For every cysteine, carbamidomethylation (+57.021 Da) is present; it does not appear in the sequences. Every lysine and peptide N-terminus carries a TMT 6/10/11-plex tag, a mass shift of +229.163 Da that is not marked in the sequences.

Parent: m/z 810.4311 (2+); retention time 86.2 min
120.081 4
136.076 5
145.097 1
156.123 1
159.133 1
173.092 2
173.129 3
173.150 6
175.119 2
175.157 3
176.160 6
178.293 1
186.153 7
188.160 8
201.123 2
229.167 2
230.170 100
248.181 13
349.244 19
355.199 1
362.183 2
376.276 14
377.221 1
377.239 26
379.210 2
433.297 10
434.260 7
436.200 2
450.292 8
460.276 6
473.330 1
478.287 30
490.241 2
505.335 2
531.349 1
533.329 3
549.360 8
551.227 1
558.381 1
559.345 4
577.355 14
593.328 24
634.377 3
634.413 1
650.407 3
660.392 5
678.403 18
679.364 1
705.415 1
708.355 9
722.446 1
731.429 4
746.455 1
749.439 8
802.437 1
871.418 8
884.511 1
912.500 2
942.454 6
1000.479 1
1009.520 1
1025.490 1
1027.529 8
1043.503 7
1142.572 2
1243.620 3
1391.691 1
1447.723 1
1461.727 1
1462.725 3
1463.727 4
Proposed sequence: FTVTAYDCGK
Estimated confidence: very strong, 99%
Theoretical neutral mass: 1618.8431 Da
Explained intensity: 79%
Observed mass: 1618.848 Da
Ions assigned: Imm-F at 120.081; Imm-Y at 136.076; TA-CO internal at 145.097; TA internal at 173.092; TV-CO internal at 173.129; TV internal at 201.123; whole tag at 230.170; a1 at 349.244; y1 at 376.276; b1 at 377.239; y2 at 433.297; a2 at 450.292; b2-H2O at 460.276; b2 at 478.287; a3 at 549.360; b3-H2O at 559.345; b3 at 577.355; y3 at 593.328; a4 at 650.407; b4-H2O at 660.392; b4 at 678.403; y4 at 708.355; b5-H2O at 731.429; b5 at 749.439; y5 at 871.418; a6 at 884.511; b6 at 912.500; y6 at 942.454; b7-H2O at 1009.520; y7-H2O at 1025.490; b7 at 1027.529; y7 at 1043.503; y8 at 1142.572; y9 at 1243.620

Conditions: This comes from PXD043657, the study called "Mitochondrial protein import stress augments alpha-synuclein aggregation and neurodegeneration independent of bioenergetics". The sample derives from Mus musculus. Sample details: material: spinal cord, Triton X-100 insoluble fraction; extract: 0.5% Triton X-100 insoluble fraction. enzyme=trypsin. Instrument of acquisition: Orbitrap Fusion Lumos.